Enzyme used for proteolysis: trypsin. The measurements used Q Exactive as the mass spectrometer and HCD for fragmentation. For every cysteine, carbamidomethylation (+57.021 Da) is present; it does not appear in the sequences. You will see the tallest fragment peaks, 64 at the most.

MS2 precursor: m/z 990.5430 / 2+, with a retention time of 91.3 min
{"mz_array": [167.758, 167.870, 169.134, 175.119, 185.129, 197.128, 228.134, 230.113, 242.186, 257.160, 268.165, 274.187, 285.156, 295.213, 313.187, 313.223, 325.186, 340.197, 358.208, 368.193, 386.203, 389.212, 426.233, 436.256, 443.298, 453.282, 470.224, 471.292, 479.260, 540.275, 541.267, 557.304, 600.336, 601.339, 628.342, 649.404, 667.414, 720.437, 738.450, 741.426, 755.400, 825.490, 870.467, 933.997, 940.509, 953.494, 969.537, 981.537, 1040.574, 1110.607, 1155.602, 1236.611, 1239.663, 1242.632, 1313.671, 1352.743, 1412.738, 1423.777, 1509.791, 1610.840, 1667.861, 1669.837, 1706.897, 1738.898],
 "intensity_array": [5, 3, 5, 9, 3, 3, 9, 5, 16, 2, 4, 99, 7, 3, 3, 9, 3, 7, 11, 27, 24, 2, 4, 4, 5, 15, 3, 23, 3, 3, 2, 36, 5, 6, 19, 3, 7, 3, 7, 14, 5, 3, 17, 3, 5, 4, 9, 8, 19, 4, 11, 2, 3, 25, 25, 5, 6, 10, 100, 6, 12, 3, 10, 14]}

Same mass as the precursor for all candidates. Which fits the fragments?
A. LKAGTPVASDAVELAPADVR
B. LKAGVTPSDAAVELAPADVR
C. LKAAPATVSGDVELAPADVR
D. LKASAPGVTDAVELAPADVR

A

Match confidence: almost certain, 99%
Peak identities:
m/z 169.134: internal PV-CO
m/z 175.119: y1+
m/z 185.129: internal LA
m/z 197.128: internal PV
m/z 230.113: internal AGT
m/z 242.186: b2+
m/z 257.160: y2-NH3+
m/z 268.165: internal PVA
m/z 274.187: y2+
m/z 295.213: b3-H2O+
m/z 313.223: b3+
m/z 358.208: internal KAGT
m/z 389.212: y3+
m/z 443.298: a5+
m/z 453.282: b5-H2O+
m/z 470.224: internal PVASD
m/z 471.292: b5+
m/z 540.275: y5-NH3+
m/z 557.304: y5+
m/z 628.342: y6+
m/z 649.404: b7-H2O+
m/z 667.414: b7+
m/z 720.437: b8-H2O+
m/z 738.450: b8+
m/z 741.426: y7+
m/z 755.400: y15++
m/z 825.490: b9+
m/z 870.467: y8+
m/z 933.997: y19++
m/z 940.509: b10+
m/z 969.537: y9+
m/z 981.537: precursor-H2O++
m/z 1040.574: y10+
m/z 1110.607: b12+
m/z 1155.602: y11+
m/z 1239.663: b13+
m/z 1242.632: y12+
m/z 1313.671: y13+
m/z 1352.743: b14+
m/z 1412.738: y14+
m/z 1423.777: b15+
m/z 1509.791: y15+
m/z 1610.840: y16+
m/z 1667.861: y17+
m/z 1706.897: b18+
m/z 1738.898: y18+